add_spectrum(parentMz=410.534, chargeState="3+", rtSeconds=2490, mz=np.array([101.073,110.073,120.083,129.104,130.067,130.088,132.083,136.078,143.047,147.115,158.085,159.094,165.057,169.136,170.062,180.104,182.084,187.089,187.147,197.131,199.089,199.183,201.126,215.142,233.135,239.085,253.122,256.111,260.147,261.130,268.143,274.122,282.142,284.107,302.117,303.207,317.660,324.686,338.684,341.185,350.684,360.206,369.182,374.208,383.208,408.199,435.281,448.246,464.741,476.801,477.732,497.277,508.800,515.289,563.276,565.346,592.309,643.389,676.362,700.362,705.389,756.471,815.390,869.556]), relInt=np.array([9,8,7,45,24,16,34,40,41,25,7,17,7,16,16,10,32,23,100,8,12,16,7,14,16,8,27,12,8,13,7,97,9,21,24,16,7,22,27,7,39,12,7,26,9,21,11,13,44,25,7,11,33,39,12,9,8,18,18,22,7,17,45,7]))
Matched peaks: 110.073 immonium H, 136.078 immonium Y, 159.094 immonium W, 182.084 y1, 253.122 y2, 274.122 a2, 284.107 b2-18, 302.117 b2, 350.684 y6^2, 408.199 y7^2, 448.246 internal GRPH, 464.741 y8^2, 700.362 y6, 815.390 y7
Possible identities:
#1 DWIDGRPHAY, probability 99%
Modifications: none; Chemical formula: C56H76N16O16; Intensity explained: 34%; Cleavages seen: 5 of 9; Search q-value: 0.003; Organism: Leuconostoc gelidum; Observed mass: 1228.580 Da; Termini: one end was not made by the enzyme; Order not shown by the fragments: D1-W2, G5-H8

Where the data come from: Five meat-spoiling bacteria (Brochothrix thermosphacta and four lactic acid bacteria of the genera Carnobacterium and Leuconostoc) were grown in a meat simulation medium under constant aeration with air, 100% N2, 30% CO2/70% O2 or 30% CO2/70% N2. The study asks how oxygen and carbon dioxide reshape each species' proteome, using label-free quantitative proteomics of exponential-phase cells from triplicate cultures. The digesting enzyme was trypsin. Data were collected with HCD fragmentation on Q Exactive HF-X.